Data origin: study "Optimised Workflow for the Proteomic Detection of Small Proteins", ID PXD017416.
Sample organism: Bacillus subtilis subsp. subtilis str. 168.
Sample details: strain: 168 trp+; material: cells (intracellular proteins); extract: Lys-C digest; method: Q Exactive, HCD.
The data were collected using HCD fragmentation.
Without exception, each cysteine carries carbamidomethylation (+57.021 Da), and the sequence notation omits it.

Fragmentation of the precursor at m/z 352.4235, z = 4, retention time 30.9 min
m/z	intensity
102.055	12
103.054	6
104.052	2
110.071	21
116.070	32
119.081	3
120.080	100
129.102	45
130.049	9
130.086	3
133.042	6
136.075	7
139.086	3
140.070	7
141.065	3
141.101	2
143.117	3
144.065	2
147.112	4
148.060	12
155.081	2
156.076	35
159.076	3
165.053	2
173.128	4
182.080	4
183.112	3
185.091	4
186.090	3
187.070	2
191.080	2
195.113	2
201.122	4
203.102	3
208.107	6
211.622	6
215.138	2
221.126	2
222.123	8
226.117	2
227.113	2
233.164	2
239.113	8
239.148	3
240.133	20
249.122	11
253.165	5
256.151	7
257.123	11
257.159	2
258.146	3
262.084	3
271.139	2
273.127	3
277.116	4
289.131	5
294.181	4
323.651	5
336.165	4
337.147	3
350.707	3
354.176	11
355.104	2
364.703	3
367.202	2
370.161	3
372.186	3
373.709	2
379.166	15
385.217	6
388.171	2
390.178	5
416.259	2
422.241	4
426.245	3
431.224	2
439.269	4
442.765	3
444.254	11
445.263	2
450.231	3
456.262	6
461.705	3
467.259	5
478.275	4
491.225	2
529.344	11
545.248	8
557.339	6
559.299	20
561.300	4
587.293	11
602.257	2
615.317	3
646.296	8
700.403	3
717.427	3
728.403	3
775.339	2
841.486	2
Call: EKNLFETCKTH
Chance of being right: 0.99
Other contenders: none in contention
Molecular formula: C60H95N17O20S
Calculated mass: 1405.6660 Da
Mass error: -0.8 ppm
Intensity explained: 46%
Backbone bonds with an ion: 9 of 10
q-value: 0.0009
Protein: Succinate--CoA ligase [ADP-forming] subunit alpha (sucD, P80865)
Species: Bacillus subtilis
Stretches of unproven order: E1-K2
Ion assignments: 120.080 imm. F, 156.076 y1+, 110.071 imm. H, 240.133 b2-H2O+, 379.166 y6-H2O++, 102.055 a1+, 249.122 int FE-CO, 354.176 b3-H2O+, 257.123 y2+, 646.296 y5+, 545.248 y4+, 239.113 y2-H2O+, 385.217 y3+, 133.042 imm. C(cam), 323.651 y5++, 467.259 b4-H2O+, 390.178 int TCK, 289.131 int CK, 277.116 int FE, 372.186 b3+, 262.084 int TC, 273.127 y4++, 461.705 y7++, 615.317 b5-NH3+, 258.146 b2+, 775.339 y6+, 491.225 int TCKT, 388.171 y6++